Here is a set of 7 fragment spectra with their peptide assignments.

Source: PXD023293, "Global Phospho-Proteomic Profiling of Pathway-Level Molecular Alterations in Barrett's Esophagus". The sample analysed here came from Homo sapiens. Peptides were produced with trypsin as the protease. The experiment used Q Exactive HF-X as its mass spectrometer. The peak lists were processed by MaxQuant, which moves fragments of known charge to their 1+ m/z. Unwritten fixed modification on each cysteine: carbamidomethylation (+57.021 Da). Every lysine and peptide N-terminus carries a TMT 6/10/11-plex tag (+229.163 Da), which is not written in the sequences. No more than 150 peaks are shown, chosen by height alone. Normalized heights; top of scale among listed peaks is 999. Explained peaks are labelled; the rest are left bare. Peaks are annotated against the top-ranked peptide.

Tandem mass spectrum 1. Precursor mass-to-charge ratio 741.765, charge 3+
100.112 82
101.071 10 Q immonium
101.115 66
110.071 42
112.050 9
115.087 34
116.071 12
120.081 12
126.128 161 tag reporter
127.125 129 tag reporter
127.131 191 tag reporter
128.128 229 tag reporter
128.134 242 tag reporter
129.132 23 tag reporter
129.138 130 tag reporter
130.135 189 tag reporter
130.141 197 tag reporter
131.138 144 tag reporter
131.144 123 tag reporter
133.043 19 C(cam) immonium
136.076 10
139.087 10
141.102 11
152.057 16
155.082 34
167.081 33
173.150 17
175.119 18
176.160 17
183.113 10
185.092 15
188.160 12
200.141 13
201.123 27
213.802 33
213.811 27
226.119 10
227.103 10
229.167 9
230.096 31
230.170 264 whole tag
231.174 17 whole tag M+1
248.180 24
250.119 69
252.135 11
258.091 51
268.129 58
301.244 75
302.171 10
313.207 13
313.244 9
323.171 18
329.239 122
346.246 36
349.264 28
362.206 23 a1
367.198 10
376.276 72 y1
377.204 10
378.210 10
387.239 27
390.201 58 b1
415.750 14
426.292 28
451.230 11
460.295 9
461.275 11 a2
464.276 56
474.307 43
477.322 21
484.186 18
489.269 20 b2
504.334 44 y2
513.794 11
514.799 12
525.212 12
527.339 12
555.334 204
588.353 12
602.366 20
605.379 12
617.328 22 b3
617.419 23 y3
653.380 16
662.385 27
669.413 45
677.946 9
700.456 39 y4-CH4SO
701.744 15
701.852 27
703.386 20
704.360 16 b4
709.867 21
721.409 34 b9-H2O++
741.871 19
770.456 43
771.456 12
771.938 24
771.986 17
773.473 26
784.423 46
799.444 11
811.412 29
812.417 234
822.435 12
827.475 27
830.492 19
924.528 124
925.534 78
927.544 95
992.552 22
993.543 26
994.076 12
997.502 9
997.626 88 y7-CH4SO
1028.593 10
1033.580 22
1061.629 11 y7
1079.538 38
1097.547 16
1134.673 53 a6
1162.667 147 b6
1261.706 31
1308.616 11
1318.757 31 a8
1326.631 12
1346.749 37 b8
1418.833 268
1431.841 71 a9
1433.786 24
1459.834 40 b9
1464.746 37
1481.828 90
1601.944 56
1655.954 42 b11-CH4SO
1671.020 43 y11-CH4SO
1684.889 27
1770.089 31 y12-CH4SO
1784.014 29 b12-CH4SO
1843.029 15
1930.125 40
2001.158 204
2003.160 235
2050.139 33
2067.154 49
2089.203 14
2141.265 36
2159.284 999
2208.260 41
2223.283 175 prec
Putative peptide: CVQSTKPSLM(ox)IQK
Confidence: 0.90
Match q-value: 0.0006
Residues whose order the peaks leave open: T5-K6, P7-S8

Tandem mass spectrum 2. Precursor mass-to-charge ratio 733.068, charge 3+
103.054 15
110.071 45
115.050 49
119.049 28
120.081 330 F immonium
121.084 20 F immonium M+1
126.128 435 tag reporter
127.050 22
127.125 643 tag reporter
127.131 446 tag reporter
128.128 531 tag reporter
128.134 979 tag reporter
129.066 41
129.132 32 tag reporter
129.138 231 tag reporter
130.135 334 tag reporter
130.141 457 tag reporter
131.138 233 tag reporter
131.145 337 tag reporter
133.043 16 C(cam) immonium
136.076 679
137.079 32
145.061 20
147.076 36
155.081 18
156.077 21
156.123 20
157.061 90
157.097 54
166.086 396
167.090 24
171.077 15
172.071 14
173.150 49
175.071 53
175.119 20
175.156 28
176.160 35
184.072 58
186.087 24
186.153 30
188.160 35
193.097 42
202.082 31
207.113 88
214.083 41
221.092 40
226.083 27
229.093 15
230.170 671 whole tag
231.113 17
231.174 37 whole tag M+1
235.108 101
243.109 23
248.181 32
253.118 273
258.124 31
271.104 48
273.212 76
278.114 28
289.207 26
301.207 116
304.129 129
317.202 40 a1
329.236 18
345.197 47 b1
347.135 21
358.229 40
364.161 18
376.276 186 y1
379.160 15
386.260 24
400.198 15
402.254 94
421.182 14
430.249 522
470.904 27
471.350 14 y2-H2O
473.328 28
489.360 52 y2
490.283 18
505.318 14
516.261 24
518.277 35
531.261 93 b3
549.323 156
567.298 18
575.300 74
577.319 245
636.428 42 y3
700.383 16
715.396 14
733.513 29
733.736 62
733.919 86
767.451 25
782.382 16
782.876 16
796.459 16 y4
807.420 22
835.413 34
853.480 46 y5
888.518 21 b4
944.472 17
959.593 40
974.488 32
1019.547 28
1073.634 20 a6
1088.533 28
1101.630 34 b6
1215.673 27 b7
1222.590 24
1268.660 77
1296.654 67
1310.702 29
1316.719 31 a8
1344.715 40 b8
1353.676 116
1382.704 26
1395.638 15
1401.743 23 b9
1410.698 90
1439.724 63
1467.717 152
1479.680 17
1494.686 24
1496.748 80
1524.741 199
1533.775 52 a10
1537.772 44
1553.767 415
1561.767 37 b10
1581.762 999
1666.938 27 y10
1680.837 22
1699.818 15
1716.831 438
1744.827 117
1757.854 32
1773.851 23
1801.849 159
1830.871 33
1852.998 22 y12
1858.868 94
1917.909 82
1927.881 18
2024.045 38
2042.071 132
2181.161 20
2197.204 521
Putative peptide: DADKVNNEGCFIK
Confidence: 0.90
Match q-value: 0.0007
Residues whose order the peaks leave open: A2-D3, V5-N6

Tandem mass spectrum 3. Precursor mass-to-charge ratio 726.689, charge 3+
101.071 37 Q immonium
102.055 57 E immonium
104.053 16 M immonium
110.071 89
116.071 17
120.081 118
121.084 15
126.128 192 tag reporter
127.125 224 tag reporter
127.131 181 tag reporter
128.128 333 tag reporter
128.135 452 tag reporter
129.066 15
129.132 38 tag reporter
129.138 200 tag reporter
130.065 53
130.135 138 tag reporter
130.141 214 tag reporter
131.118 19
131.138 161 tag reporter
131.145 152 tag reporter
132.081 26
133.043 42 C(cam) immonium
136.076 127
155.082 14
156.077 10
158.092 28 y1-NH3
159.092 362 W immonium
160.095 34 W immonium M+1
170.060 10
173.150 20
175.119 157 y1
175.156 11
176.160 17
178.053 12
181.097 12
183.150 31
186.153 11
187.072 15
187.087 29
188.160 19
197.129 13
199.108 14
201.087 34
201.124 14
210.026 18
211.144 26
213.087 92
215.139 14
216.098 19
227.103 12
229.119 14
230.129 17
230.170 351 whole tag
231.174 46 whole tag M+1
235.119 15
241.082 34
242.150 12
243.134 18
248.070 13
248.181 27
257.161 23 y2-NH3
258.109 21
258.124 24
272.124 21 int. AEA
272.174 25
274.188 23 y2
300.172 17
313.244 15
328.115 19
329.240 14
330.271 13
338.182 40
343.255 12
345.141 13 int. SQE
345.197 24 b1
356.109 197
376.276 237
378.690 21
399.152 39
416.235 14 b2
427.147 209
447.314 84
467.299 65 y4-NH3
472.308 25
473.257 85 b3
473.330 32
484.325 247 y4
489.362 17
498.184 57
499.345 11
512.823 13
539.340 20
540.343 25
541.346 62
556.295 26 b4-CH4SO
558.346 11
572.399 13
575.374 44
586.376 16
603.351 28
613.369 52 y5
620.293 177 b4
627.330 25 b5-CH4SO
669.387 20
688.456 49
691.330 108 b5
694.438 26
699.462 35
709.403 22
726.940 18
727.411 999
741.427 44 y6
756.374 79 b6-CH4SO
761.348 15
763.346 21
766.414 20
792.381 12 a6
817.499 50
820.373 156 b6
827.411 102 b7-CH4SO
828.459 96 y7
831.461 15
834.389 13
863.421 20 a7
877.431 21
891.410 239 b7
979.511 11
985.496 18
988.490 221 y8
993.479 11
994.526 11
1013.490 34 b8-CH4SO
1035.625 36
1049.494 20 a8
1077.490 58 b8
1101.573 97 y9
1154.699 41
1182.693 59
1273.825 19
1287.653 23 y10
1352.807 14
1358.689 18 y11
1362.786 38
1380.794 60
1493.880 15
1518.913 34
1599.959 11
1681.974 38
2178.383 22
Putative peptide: DAGM(ox)AEAWLCSQEPLVR
Confidence: 0.99
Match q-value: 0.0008
Residues whose order the peaks leave open: P14-L15

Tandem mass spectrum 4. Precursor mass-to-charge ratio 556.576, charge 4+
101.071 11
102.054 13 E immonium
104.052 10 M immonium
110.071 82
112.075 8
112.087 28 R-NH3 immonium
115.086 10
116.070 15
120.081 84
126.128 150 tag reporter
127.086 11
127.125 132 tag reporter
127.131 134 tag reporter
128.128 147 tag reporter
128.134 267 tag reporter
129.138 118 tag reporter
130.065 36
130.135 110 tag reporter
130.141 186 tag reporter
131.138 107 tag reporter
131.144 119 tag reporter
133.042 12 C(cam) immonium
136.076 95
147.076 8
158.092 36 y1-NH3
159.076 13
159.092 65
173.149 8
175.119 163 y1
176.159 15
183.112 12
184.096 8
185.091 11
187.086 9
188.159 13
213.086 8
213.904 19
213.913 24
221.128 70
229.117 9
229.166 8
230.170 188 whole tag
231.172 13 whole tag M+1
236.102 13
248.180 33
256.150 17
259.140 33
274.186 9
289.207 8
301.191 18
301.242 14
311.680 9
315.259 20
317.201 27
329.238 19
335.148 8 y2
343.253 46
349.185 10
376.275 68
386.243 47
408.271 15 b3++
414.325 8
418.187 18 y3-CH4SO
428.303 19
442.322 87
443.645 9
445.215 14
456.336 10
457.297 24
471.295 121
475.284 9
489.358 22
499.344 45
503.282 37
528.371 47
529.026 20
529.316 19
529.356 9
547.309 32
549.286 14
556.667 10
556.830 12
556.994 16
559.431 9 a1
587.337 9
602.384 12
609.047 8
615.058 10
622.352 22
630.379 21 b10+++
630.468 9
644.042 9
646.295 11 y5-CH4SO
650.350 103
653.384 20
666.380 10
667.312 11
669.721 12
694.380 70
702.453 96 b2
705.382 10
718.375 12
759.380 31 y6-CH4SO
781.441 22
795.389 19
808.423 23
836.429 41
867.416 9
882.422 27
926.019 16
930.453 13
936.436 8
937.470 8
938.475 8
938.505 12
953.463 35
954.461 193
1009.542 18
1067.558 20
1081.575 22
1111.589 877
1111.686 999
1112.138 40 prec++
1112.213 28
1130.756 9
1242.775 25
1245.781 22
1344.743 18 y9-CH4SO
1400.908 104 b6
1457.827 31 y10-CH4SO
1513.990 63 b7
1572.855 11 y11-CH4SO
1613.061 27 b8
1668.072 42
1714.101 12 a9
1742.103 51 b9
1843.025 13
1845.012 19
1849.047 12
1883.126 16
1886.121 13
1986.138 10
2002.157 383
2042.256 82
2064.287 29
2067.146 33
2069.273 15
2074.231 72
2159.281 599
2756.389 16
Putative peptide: KDILKDLVEM(ox)CR
Confidence: 0.90
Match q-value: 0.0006
Residues whose order the peaks leave open: K1-D2, L4-D6

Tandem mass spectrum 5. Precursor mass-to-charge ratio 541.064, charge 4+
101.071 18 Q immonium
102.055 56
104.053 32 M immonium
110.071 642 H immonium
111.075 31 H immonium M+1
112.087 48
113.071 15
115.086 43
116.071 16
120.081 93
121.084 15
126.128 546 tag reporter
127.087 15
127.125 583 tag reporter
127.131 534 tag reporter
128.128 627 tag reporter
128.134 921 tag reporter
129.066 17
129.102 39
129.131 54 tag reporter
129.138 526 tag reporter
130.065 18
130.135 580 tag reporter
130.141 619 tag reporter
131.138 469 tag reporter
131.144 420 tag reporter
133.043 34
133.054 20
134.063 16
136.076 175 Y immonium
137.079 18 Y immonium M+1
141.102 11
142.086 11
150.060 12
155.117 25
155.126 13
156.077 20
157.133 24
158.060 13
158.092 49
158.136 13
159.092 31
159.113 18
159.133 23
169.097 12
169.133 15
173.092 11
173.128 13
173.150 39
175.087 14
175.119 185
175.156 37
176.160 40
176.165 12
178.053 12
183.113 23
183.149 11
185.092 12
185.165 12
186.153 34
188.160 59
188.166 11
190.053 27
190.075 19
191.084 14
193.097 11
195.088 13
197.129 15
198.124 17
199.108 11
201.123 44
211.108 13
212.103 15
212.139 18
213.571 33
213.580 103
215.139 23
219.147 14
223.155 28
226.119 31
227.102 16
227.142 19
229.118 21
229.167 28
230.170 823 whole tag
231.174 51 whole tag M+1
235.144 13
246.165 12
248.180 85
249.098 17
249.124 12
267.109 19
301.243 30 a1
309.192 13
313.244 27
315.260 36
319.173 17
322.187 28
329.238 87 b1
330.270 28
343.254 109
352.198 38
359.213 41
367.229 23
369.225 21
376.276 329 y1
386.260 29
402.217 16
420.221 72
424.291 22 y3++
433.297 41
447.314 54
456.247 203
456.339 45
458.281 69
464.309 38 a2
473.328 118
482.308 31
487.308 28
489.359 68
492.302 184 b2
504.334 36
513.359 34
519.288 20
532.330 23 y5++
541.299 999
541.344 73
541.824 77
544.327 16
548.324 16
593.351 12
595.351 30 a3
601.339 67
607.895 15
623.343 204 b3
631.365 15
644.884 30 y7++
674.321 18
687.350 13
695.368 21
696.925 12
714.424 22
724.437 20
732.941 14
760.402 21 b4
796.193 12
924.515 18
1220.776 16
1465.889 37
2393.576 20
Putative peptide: VYMHLPQTDNKK
Confidence: 0.99
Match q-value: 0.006
Residues whose order the peaks leave open: P6-Q7, T8-D9, N10-K11

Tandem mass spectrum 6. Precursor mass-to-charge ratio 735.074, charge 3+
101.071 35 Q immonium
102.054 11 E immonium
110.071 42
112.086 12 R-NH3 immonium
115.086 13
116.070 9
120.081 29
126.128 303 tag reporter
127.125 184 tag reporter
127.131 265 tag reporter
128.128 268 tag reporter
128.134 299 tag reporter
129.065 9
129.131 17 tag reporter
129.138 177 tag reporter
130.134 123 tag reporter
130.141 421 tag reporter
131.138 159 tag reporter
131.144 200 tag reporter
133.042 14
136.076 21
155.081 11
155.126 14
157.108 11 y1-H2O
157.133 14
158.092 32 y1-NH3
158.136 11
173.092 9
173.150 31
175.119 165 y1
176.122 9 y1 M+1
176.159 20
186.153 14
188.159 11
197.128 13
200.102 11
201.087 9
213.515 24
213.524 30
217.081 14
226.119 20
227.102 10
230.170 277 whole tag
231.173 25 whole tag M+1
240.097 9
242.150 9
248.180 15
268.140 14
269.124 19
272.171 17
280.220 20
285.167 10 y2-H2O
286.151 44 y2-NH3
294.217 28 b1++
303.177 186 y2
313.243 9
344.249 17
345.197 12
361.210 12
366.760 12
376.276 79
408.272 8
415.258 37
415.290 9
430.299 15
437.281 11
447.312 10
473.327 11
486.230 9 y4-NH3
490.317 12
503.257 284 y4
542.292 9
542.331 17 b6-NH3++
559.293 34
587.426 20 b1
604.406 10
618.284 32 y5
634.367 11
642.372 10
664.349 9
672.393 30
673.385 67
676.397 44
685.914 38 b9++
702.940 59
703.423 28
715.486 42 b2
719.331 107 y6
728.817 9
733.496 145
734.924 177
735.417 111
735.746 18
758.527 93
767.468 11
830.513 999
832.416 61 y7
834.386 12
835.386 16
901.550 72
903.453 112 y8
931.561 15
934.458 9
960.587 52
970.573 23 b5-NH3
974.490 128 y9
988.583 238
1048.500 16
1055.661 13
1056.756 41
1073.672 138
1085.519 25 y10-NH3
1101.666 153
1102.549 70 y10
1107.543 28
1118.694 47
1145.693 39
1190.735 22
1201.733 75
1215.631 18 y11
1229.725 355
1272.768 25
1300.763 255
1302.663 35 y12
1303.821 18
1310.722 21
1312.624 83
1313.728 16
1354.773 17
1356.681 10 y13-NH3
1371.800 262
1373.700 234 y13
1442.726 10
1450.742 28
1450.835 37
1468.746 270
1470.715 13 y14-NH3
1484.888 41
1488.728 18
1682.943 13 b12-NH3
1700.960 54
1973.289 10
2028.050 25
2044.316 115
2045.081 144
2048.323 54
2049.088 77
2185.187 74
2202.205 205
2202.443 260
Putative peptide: KQNASLQAAITDAEQR via the M+1 peak
Confidence: 0.90
Residues whose order the peaks leave open: A13-E14

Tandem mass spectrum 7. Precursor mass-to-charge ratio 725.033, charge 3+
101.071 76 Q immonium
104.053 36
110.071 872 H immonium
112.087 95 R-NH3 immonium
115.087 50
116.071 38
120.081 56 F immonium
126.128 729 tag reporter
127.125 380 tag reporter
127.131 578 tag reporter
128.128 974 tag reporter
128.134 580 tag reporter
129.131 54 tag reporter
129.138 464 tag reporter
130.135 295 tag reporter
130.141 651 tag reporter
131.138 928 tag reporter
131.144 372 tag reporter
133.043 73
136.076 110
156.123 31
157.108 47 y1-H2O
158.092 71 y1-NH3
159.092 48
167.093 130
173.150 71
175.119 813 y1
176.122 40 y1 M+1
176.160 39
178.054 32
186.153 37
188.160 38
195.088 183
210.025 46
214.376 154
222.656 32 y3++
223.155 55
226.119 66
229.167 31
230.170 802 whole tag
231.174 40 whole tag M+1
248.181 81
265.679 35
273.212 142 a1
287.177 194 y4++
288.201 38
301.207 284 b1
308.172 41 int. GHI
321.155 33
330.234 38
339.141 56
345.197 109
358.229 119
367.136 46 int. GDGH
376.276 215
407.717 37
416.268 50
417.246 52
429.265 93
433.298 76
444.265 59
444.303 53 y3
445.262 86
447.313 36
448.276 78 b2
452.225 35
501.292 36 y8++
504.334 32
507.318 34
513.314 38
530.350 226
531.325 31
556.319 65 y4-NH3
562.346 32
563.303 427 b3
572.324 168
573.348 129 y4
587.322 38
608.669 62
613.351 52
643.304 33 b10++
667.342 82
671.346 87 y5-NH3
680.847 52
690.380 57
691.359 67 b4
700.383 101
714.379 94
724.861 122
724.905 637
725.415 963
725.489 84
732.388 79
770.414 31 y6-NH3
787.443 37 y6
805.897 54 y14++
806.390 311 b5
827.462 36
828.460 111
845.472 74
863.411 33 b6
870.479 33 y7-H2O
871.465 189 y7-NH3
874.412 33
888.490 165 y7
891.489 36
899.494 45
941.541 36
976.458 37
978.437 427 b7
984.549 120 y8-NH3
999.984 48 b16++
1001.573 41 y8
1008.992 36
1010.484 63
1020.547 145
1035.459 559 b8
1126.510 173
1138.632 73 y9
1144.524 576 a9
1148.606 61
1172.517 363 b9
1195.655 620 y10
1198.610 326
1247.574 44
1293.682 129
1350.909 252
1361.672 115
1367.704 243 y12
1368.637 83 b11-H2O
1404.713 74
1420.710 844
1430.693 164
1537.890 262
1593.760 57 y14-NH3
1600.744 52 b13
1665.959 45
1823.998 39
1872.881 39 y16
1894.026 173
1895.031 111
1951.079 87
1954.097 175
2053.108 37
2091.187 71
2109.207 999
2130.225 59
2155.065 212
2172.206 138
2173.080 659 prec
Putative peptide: AFDQDGDGHITVDELRR
Confidence: 0.99
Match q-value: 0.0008
Residues whose order the peaks leave open: V12-D13, L15-R16